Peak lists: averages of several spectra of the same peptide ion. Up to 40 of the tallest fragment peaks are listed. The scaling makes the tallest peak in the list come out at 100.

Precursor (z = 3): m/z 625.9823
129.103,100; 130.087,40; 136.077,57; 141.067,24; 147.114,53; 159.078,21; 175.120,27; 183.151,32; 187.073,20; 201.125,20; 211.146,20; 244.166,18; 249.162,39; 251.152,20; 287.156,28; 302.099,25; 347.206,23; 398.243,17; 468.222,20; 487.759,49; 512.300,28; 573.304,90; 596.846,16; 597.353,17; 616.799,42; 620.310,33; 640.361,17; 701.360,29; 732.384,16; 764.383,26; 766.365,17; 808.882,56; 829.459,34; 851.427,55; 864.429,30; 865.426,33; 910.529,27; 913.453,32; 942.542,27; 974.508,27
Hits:
1) NRGLAQGTDVSFGSFGLK with a sodium ion in place of a proton (+21.982 Da) (unlocalised), good
Assignments: 287.156 -> y5++; 512.300 -> b5+; 573.304 -> y5+; 620.310 -> precursor-NH3+++; 640.361 -> b6+; 864.429 -> y8+; 865.426 -> y8+ isotope; 913.453 -> b9+

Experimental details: Organism: Escherichia coli. The fragments were produced by HCD.